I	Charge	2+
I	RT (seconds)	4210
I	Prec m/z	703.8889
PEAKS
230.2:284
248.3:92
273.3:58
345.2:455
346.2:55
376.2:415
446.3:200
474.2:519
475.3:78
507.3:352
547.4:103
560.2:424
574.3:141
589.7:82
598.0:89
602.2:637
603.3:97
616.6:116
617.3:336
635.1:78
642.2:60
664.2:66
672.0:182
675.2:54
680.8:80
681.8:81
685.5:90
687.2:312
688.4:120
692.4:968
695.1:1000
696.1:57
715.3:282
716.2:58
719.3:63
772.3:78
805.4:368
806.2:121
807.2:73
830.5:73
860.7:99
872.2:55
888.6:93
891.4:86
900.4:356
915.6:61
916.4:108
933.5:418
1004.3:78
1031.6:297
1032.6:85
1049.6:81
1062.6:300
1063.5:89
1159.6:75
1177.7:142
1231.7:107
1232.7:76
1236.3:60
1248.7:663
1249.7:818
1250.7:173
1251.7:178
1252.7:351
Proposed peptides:
- (tmt)-DEQLGQMK(tmt) [0.99]
Calculated mass: 1405.7641 Da | Error: -0.6 ppm | Cleavages seen: 7 of 7 | Source protein: Myosin-2 heavy chain (PAPYR_185, A0ABQ8UV24)
Ions assigned:
* 376.2 = y1 +K(tmt)
* 507.3 = y2 +M
* 692.4 = y4 +GQ
* 805.4 = y5 +L
* 933.5 = y6 +Q
* 1062.6 = y7 +E
* 345.2 = b1 +(tmt)-D
* 474.2 = b2 +E
* 602.2 = b3 +Q
* 715.3 = b4 +L
* 772.3 = b5 +G
* 900.4 = b6 +Q
* 1031.6 = b7 +M
* 617.3 = y3-H2O
* 915.6 = y6-H2O
* 916.4 = y6-NH3
* 446.3 = a2
* 574.3 = a3
* 695.1 = p-H2O 2+
* 475.3 = b2 M+1
* 603.3 = b3 M+1
* 716.2 = b4 M+1
* 806.2 = y5 M+1
* 1032.6 = b7 M+1
* 1063.5 = y7 M+1

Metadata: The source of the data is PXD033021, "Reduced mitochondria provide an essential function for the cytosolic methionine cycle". Source species: Paratrimastix pyriformis. The sample: material: cells; tmt channels: differential centrifugation subcellular fractions (LOPIT). Digestion protease: trypsin. Tandem mass spectra were obtained on Orbitrap Fusion by means of CID fragmentation. Expect fragment mass errors of up to 0.5 m/z.